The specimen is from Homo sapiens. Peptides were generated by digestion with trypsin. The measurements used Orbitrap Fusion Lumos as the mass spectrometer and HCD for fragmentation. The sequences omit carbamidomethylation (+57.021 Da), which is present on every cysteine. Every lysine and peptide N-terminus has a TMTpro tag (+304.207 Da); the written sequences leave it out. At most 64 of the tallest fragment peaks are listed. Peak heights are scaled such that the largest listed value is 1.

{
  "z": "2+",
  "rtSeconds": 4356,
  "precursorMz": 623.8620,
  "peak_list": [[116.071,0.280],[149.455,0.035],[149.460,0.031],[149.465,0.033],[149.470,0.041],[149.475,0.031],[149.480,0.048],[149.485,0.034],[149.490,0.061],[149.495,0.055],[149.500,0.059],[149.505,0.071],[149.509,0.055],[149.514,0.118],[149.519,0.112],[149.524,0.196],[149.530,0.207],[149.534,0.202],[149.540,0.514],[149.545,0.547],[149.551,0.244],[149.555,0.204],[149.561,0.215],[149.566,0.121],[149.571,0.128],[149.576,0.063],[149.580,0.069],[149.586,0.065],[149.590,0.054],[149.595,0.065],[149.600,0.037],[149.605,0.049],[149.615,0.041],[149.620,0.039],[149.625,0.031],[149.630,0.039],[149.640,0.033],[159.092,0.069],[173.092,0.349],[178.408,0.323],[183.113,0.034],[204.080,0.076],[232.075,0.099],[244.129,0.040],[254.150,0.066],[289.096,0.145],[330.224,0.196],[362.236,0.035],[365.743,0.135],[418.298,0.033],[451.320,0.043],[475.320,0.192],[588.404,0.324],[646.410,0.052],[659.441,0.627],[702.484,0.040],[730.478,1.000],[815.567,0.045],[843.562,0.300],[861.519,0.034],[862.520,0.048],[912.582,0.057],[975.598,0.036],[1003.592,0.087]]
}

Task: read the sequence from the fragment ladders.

Precursor m/z 623.8620, charge 2+, neutral mass 1245.709 Da.

Start at 19.018 (water plus a proton) and follow the y series from the C-terminus:
y1 116.071: +97.053 = P
y2 173.092: +57.021 = G
y3 244.129: +71.037 = A
Last y ion to whole peptide (MH+): 1002.59 = a gap, left open

Stepping through the b ions from the N-terminus, beginning from a proton (1.007):
b1 362.236: +361.229 = G with the terminal +304.21
b2 475.320: +113.084 = L/I
b3 588.404: +113.084 = L/I
b4 659.441: +71.037 = A
b5 730.478: +71.037 = A
b6 843.562: +113.084 = L/I
b7 1003.592: +160.030 = C(+57.02)
Interval from the last b ion to the full peptide (MH+ less H2O): 225.11 = tentatively P + Q, order unknown

With a calculated mass of 1245.708 Da, GLIAAICAGP is the matched peptide. Note that the steps do not separate L from I.

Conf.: 99%
Assigned peaks:
* 116.071 = y1
* 173.092 = y2
* 244.129 = y3
* 289.096 = internal-CAG
* 362.236 = b1
* 475.320 = b2
* 588.404 = b3
* 659.441 = b4
* 702.484 = a5
* 730.478 = b5
* 815.567 = a6
* 843.562 = b6
* 975.598 = a7
* 1003.592 = b7